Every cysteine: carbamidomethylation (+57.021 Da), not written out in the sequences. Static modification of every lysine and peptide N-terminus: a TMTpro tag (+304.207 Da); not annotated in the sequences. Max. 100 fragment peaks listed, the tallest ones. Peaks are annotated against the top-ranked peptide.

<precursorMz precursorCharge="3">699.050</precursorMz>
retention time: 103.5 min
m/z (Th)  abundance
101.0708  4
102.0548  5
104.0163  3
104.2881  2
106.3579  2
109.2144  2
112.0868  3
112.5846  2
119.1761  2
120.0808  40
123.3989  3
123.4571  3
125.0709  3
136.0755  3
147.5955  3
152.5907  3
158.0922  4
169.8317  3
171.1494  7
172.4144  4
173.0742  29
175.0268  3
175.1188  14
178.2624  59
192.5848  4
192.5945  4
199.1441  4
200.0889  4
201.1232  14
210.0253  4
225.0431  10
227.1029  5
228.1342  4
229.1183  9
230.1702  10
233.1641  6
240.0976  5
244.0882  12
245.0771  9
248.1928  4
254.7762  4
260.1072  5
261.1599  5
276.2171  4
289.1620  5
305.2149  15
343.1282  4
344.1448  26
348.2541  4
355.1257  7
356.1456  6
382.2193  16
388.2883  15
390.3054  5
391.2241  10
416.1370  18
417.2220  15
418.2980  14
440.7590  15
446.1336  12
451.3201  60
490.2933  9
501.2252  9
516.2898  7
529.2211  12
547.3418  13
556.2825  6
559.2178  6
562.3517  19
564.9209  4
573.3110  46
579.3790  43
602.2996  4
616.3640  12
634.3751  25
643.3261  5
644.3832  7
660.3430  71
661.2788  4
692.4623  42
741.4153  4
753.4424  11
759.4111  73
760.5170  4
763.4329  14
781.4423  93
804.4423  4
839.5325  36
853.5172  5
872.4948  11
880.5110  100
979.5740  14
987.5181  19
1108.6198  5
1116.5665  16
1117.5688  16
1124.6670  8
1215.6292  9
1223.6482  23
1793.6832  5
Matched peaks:
- Q immonium, 101.0708
- E immonium, 102.0548
- R-17 immonium, 112.0868
- F immonium, 120.0808
- y1-17, 158.0922
- int VV-28, 171.1494
- y1, 175.1188
- int VV, 199.1441
- int VE-28, 201.1232
- int VQ, 228.1342
- int VE, 229.1183
- int ED, 245.0771
- y2, 289.1620
- cleaved tag, 305.2149
- int VED, 344.1448
- a1, 390.3054
- y3, 417.2220
- b1, 418.2980
- y4, 516.2898
- b2, 547.3418
- y5-17, 556.2825
- y5, 573.3110
- b3-18, 616.3640
- b3, 634.3751
- y6, 660.3430
- a4, 753.4424
- y7, 759.4111
- b4-18, 763.4329
- b4, 781.4423
- y8, 872.4948
- b5, 880.5110
- b6, 979.5740
- y9, 987.5181
- b7, 1108.6198
- y10, 1116.5665
- y10 iso1, 1117.5688
- y11, 1215.6292
- b8, 1223.6482
Proposed sequence: IESFVVEDIVSGVQNR, 0.99
Modifications: only the fixed ones | Explained intensity: 56% | Bond coverage: 15 of 15 | Protein match: Antiviral innate immune response receptor RIG-I (Rigi, Q6Q899) | Position in protein: 890-905 | Order not fixed by the main ion series: none

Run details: Sample: Mus musculus. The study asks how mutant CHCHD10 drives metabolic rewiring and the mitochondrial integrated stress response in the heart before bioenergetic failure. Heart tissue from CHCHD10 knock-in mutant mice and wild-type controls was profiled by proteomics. The sample: material: heart. The sample was digested using trypsin. Tandem mass spectra were obtained on Orbitrap Fusion Lumos by means of HCD fragmentation.